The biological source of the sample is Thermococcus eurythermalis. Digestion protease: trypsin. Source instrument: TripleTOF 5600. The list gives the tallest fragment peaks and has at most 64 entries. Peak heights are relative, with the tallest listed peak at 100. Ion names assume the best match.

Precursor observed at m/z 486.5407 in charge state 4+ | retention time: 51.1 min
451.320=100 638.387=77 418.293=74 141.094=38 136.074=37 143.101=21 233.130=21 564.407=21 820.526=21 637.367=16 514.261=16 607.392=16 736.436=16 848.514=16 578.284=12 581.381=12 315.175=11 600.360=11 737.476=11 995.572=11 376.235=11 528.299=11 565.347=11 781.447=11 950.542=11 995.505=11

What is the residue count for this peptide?
Peptide length = 12 residues.

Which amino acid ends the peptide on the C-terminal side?
Lysine [K].

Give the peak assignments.
y1 +K[+304.2054] 451.320, y3 +GV 607.392, y4 +E 736.436, b1 +[+304.2054]-I 418.293, b2 +Y 581.381, b3 +G 638.387, b5 +PL 848.514, b6 +M[+15.9949] 995.572, a5 820.526, immonium Y 136.074

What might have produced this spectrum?
[+304.2054]-IYGPLM[+15.9949]IVEGVK[+304.2054]
How sure: 99%
Alternative assignments: none

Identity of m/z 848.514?
The ion observed at m/z 848.514 is b5. It represents the first 5 residues (IYGPL), charge 1+.

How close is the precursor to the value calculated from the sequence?
The calculated m/z is 486.5428, so the error is -4.4 ppm.

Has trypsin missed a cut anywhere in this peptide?
It has none.